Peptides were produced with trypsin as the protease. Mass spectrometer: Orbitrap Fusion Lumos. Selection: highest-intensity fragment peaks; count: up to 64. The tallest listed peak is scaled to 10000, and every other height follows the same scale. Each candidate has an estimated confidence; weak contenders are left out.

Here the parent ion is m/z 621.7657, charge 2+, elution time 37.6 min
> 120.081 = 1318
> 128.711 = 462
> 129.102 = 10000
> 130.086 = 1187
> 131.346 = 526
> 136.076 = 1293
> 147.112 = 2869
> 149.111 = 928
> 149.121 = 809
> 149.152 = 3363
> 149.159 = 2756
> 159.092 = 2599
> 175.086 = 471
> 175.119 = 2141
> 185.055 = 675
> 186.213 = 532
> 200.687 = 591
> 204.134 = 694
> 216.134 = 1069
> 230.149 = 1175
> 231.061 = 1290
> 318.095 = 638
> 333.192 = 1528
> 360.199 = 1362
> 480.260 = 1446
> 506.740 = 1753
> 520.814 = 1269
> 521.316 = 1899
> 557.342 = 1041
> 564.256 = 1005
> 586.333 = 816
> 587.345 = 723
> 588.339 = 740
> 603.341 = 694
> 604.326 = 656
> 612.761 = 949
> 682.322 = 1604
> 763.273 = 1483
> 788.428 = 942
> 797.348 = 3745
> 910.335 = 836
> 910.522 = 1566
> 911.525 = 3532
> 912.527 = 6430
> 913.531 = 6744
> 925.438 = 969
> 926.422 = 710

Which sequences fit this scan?
DDSKDSDFWK
Est. probability: 99%

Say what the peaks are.
147.112 is y1+, 333.192 is y2+, 480.260 is y3+, 682.322 is y5+, 797.348 is y6+, 925.438 is y7+, 506.740 is y8++, 564.256 is y9++, 231.061 is b2+, 318.095 is b3+, 763.273 is b7+, 910.335 is b8+, 129.102 is y1-H2O+, 130.086 is y1-NH3+, 612.761 is precursor-H2O++, 120.081 is Imm-F, 159.092 is Imm-W

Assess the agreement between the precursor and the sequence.
Computed m/z 621.7673, giving -2.6 ppm error.

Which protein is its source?
Protein OS-9 (OS9, Q13438), residues 304 to 313.

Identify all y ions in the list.
y1, y2, y3, y5, y6, y7, y8 and y9.

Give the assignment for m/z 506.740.
For m/z 506.740, the assignment is y8++: the last 8 residues (SKDSDFWK), charge 2+.